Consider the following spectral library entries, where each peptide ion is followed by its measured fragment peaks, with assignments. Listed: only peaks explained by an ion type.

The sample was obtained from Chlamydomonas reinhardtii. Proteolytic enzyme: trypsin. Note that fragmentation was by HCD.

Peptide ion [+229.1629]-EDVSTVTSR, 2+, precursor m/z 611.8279
112.087 120 imm(R-NH3)
157.108 61 y1-H2O
158.092 323 y1-NH3
175.118 977 y1
189.086 122 int. ST
201.122 61 int. TV
230.169 583 intact tag
245.123 226 y2-NH3
262.150 118 y2
331.216 176 a1
346.171 215 y3-NH3
359.211 361 b1
446.243 132 a2
462.265 72 y4
474.237 999 b2
545.310 270 a3
563.311 77 y5
573.306 261 b3
602.820 526 precursor-H2O(2+)
632.340 69 a4
642.327 159 b4-H2O
650.343 181 y6
660.337 346 b4
731.400 90 y7-H2O
733.387 122 a5
743.373 491 b5-H2O
749.411 968 y7
761.384 776 b5
832.455 141 a6
842.441 223 b6-H2O
860.452 319 b6
864.437 357 y8
943.489 103 b7-H2O
961.498 163 b7
Confidence: 0.99

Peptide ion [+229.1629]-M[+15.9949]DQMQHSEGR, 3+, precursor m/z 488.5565
110.071 999 imm(H)
112.087 67 imm(R-NH3)
158.092 113 y1-NH3
175.119 196 y1
215.113 147 y2-NH3
217.081 68 int. SE
225.098 97 int. HS
230.169 107 intact tag
232.140 615 y2
244.092 43 int. DQ
284.135 145 y5-H2O(2+)
293.140 260 y5(2+)
348.164 100 y6-H2O(2+)
348.655 96 y6-NH3(2+)
361.182 200 y3
377.204 53 b1
428.233 737 b2-CH4SO
430.204 62 y4-H2O
431.187 49 y4-NH3
448.214 974 y4
467.223 120 precursor-CH4SO(3+)
478.204 57 y8-NH3(2+)
492.231 198 b2
556.292 846 b3-CH4SO
567.262 103 y5-H2O
568.245 60 y5-NH3
585.273 810 y5
592.293 49 a3
620.290 394 b3
687.331 370 b4-CH4SO
695.320 67 y6-H2O
696.304 251 y6-NH3
713.331 231 y6
723.334 46 a4
751.330 105 b4
815.390 277 b5-CH4SO
844.371 86 y7
879.384 55 b5
Confidence: 0.99